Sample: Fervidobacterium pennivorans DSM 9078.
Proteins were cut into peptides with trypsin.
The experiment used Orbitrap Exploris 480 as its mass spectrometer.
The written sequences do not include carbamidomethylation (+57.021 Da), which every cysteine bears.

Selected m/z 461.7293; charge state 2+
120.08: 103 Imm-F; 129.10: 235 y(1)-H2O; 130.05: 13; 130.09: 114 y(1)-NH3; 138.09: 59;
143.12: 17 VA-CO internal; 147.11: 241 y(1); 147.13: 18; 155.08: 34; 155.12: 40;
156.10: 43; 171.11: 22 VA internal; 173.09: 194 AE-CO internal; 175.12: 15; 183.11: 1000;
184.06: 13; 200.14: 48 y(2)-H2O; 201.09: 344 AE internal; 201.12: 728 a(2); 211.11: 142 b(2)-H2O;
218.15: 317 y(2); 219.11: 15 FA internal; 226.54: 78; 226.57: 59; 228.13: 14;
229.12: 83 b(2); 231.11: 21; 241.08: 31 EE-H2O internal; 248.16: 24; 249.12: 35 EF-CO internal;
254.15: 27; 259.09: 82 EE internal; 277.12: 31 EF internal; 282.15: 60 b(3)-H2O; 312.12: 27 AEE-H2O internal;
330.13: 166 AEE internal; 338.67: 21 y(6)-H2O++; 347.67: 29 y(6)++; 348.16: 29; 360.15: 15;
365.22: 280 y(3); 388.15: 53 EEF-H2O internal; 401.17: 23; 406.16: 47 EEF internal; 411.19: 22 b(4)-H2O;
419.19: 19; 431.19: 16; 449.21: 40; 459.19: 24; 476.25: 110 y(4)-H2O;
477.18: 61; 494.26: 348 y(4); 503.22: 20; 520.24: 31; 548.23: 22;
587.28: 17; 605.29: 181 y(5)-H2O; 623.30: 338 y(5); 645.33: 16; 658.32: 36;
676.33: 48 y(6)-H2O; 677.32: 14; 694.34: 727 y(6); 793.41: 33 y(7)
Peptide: EVAEEFAK (very high)
Modified residues: none
Chemical formula: C41H63N9O15
Matched intensity: 74%
Cleavages seen: 7 of 7
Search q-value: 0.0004
Observed mass: 921.444 Da
Order taken from the database: none